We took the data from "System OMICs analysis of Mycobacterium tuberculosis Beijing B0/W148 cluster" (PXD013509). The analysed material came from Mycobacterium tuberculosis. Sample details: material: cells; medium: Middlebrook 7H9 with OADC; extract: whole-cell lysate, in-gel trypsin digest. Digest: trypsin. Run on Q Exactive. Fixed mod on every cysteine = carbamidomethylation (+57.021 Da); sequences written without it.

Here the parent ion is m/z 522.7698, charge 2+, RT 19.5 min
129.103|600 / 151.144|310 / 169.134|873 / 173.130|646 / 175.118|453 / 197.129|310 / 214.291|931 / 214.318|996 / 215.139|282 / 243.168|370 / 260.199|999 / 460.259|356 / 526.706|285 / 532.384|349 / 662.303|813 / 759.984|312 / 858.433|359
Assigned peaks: 175.118 [y1] | 460.259 [y4] | 662.303 [y6] | 858.433 [y8]
Likeliest peptide: VSPVSDGLDR, probability 90%
PTMs: none | Formula: C43H73N13O17 | Calculated mass: 1043.5247 Da | Precursor error: +0.3 ppm | Explained intensity: 21% | Bond coverage: 4 of 9 | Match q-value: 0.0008 | From protein: 5-methyltetrahydropteroyltriglutamate--homocysteine methyltransferase (metE, P9WK07) | Location: 91-100 | Order not shown by the fragments: V1-S2, P3-V4, S5-D6, G7-D9